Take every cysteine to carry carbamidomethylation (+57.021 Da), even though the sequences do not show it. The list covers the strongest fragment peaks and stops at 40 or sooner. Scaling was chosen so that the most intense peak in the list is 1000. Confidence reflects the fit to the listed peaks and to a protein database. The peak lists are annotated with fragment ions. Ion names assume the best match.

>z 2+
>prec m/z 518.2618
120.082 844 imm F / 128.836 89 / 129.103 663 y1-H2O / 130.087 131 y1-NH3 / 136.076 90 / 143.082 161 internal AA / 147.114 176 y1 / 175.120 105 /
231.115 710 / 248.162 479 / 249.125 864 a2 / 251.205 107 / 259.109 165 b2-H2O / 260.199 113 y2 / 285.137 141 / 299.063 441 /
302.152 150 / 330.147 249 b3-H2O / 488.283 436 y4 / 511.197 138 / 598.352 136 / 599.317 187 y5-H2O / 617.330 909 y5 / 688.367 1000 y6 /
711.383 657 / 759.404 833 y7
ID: EFAAENNLK - high
PTMs: none | Elemental formula: C45H70N12O16 | Calculated mass: 1034.5033 Da | Matched intensity: 67% | Bond coverage: 6 of 8 | Precursor neutral mass: 1034.509 Da | Residues whose order the peaks leave open: E1-F2

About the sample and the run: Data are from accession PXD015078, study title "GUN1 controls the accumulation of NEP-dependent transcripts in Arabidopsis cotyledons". The sample under study is from Arabidopsis thaliana. The sample: strain: Col-0; genotype: wild type; material: seedlings (cotyledons); treatment: lincomycin; time: 6 days after sowing; extract: soluble protein fraction. The enzyme used for digestion was trypsin. Analysis was carried out on Q Exactive.